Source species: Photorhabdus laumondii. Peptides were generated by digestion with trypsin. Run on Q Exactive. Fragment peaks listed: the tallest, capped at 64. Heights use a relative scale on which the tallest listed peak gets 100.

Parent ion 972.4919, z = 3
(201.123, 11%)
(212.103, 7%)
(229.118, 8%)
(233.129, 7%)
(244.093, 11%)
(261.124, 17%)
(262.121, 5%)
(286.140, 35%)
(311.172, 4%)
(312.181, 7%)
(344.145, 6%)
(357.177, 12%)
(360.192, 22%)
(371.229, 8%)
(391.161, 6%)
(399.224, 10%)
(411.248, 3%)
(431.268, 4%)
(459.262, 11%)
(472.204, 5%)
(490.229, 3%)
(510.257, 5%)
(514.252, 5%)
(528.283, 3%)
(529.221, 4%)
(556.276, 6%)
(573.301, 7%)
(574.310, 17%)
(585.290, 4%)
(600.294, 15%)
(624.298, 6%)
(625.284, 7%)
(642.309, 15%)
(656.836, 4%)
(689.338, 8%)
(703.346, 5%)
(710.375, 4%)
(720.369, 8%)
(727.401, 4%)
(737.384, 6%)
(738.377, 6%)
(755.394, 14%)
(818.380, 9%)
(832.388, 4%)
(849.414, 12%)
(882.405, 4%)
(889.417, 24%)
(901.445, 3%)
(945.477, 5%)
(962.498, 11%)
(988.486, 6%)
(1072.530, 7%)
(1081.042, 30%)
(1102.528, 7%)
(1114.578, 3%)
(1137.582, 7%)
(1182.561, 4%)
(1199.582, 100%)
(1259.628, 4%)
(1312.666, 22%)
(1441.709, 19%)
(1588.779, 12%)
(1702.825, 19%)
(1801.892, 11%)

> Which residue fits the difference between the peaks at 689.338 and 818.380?
Here the gap is 129.042, a match for glutamate (E) with its residue mass of 129.043.

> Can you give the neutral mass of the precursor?
It comes to 2914.454 Da, via (m/z − 1.00728) × 3.

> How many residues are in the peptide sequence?
Number of residues: 25.

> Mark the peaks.
312.181  y2 +HR
411.248  y3 +V
574.310  y4 +Y
689.338  y5 +D
818.380  y6 +E
889.417  y7 +A
988.486  y8 +V
1102.528  y9 +N
1199.582  y10 +P
600.294  y10++
1312.666  y11 +L
656.836  y11++
1441.709  y12 +E
1588.779  y13 +F
1702.825  y14 +N
1801.892  y15 +V
901.445  y15++
1081.042  y18++ +PYV
1137.582  y19++ +L
286.140  b3 +GLD
399.224  b4 +I
514.252  b5 +D
642.309  b6 +Q
755.394  b7 +L
1114.578  b10 +PYV
1182.561  y10-NH3
1072.530  y18-NH3++
624.298  b6-H2O
625.284  b6-NH3
737.384  b7-H2O
371.229  a4
727.401  a7
201.123  int. LD-CO
212.103  int. PN
229.118  int. LD
233.129  int. PY-CO
244.093  int. DQ
261.124  int. PY
262.121  int. NF
311.172  int. PNV
344.145  int. DID
357.177  int. IDQ
360.192  int. PYV
391.161  int. NFE
459.262  int. PYVV
472.204  int. DIDQ
490.229  int. VNFE
573.301  int. PYVVN
720.369  int. PYVVNF

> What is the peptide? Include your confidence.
{"GLDIDQLPYVVNFELPNVAEDYVHR": 0.99}